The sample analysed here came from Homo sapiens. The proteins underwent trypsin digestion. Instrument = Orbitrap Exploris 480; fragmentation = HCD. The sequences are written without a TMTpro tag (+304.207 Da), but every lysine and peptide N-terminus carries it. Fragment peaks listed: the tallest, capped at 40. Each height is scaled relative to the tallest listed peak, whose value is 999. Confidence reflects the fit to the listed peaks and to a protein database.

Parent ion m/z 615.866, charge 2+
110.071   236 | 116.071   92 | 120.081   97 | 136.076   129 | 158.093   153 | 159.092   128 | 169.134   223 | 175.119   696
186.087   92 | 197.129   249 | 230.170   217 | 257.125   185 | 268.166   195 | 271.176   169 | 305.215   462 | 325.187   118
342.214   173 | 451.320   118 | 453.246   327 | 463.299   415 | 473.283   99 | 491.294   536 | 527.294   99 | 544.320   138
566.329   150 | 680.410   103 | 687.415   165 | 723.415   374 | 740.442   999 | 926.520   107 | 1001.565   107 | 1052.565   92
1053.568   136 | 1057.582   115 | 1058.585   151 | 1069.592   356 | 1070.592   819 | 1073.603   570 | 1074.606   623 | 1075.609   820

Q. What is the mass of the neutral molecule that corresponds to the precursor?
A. Using (m/z − 1.00728) × 2, the mass is 1229.717 Da.

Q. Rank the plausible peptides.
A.
- WPVAGQIR	99%

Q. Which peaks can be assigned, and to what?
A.
ion	m/z
y7	740.442
y1	175.119
b1	491.294
intact tag	305.215
a1	463.299
y7-NH3	723.415
internal PVAGQ	453.246
internal PVA	268.166
internal AGQ	257.125
y2-NH3	271.176
b3	687.415
y1-NH3	158.093
internal PVAGQI	566.329
y5	544.320
immonium W	159.092
internal PVAG	325.187
y5-NH3	527.294
y4	473.283

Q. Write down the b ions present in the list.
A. b1 and b3.